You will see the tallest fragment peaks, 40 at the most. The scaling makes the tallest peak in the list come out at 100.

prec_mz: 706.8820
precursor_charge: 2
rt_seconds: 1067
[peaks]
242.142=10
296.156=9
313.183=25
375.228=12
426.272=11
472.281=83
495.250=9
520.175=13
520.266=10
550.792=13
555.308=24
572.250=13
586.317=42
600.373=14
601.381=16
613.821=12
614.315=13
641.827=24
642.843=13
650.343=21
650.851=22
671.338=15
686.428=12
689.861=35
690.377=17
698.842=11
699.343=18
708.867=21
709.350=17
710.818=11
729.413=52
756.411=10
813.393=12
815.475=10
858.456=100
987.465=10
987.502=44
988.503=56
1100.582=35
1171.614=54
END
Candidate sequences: {"LQALEEEKPSLR": 0.99}
Modifications: none | Monoisotopic mass: 1411.7671 Da | Error: -12.5 ppm | Intensity explained: 64% | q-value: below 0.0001 | Residues whose order the peaks leave open: S10-R12
Fragment ions:
858.456 → y7
472.281 → y4
1171.614 → y10
729.413 → y6
987.502 → y8
586.317 → y10 2+
1100.582 → y9
313.183 → b3
641.827 → y11-NH3 2+
555.308 → b5
650.851 → y11 2+ iso1
650.343 → y11 2+
600.373 → y5
550.792 → y9 2+
375.228 → y3
813.393 → b7
426.272 → b4
242.142 → b2
296.156 → b3-NH3

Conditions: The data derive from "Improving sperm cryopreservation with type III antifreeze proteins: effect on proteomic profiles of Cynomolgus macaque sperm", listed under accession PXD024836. Sample conditions: organism: Macaca fascicularis; material: sperm. Protein digestion was performed with trypsin. Instrument | timsTOF Pro.